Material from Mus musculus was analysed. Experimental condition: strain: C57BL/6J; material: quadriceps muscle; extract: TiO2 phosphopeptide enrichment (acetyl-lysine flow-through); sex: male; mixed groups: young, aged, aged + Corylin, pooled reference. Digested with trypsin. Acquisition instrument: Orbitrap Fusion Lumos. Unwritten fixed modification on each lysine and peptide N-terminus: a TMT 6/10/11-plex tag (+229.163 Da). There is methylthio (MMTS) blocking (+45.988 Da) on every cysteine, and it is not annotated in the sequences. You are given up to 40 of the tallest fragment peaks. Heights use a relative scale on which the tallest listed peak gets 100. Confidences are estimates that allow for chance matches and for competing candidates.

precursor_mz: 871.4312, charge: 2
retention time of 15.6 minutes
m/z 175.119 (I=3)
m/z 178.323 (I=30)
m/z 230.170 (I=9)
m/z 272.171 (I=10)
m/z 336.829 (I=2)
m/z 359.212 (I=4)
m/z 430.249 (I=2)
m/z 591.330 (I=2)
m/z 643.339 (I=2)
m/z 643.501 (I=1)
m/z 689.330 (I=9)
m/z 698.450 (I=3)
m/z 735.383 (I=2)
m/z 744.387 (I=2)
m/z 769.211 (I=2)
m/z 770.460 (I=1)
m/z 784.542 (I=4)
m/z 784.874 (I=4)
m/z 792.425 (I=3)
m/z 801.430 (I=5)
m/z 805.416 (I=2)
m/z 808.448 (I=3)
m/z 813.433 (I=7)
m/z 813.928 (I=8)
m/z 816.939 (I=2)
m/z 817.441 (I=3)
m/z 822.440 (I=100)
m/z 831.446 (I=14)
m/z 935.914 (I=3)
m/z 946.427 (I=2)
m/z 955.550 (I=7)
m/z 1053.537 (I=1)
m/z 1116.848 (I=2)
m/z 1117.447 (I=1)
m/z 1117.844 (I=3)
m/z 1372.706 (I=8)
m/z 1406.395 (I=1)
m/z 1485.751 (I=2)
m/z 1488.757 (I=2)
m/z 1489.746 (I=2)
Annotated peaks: 175.12 [y(1)], 272.17 [y(2)], 1053.54 [y(7)], 359.21 [b(1)], 430.25 [b(2)], 689.33 [b(5)], 946.43 [b(8)], 698.45 [y(4)-H3PO4], 955.55 [y(7)-H3PO4], 643.34 [b(9)-H2O^2+], 1372.71 [b(10)-H3PO4], 735.38 [b(11)-H3PO4^2+], 822.44 [prec-H3PO4^2+], 230.17 [cleaved tag]
Matches:
- EASGDAGEKS(+79.97)PR (confidence 99%)
Mods: phosphorylation on S10; Elemental formula: C63[13C]8H119N18[15N]2O28P; Monoisotopic mass: 1740.8449 Da; Backbone bonds with an ion: 6 of 11; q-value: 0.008; Protein match: Nucleolar RNA helicase 2 (Ddx21, Q9JIK5); Order taken from the database: S3-D5, A6-E8, K9-S10